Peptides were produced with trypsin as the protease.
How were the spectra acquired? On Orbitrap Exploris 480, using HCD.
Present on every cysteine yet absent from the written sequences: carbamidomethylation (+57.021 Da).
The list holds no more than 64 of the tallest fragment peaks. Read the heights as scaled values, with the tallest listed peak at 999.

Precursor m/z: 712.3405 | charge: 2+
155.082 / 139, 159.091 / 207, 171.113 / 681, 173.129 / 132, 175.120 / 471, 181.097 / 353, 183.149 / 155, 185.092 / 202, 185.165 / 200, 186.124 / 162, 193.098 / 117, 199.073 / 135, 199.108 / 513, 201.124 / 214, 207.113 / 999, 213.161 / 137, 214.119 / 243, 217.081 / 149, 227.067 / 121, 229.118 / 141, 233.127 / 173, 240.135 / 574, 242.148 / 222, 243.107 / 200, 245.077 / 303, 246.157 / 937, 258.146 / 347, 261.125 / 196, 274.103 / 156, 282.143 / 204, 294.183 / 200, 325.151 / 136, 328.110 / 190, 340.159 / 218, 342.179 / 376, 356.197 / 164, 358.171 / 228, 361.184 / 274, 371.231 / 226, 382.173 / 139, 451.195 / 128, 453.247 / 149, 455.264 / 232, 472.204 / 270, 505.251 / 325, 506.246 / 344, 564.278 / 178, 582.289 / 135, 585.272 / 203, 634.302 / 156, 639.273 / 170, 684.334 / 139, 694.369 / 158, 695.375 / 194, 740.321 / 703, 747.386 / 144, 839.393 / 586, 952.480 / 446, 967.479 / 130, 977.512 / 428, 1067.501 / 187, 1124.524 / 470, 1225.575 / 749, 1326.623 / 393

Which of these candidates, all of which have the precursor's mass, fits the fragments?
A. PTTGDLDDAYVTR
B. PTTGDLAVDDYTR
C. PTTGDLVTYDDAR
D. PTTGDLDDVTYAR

Best fit: C
Matching the b and y ions to the spectrum gives 9 for A, 9 for B, 13 for C and 10 for D.

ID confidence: 0.99
Identified fragments: 246.157 is y2 | 1225.575 is y11 | 740.321 is y6 | 171.113 is a2 | 839.393 is y7 | 199.108 is b2 | 175.120 is y1 | 1124.524 is y10 | 952.480 is y8 | 1326.623 is y12 | 181.097 is b2-18 | 361.184 is y3 | 472.204 is b5 | 201.124 is int(VT) | 282.143 is b3-18 | 185.165 is int(LV-28) | 1067.501 is y9 | 639.273 is y5 | 274.103 is int(TGD) | 229.118 is int(DL) | 213.161 is int(LV) | 173.129 is int(VT-28)